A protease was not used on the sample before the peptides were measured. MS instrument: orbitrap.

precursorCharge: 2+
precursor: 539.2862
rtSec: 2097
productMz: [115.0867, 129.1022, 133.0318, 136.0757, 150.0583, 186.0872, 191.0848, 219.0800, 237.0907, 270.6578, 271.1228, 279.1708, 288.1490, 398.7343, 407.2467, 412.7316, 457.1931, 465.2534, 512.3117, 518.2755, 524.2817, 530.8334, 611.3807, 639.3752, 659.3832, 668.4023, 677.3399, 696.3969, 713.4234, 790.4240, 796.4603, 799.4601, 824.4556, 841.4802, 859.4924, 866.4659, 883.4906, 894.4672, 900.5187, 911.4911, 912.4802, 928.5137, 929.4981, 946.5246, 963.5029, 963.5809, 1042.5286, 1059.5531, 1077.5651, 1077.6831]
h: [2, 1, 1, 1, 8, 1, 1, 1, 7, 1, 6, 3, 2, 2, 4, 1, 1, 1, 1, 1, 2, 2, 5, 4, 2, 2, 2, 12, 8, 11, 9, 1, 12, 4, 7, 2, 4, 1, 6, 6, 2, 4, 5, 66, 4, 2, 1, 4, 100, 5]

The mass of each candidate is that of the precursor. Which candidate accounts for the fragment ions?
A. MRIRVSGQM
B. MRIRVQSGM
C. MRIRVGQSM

Answer C: MRIRVGQSM.

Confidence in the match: 99%
Peak identities:
y1 150.0583
int(GQ) 186.0872
y2-H2O 219.0800
y2 237.0907
b4-NH3 2+ 270.6578
b2-NH3 271.1228
b4 2+ 279.1708
b2 288.1490
b7-NH3 2+ 412.7316
y8-NH3 2+ 465.2534
b5-NH3 639.3752
y6 677.3399
b6-NH3 696.3969
b6 713.4234
y7 790.4240
b7-NH3 824.4556
b7 841.4802
a8 900.5187
b8-NH3 911.4911
b8 928.5137
y8-NH3 929.4981
y8 946.5246
prec 1077.5651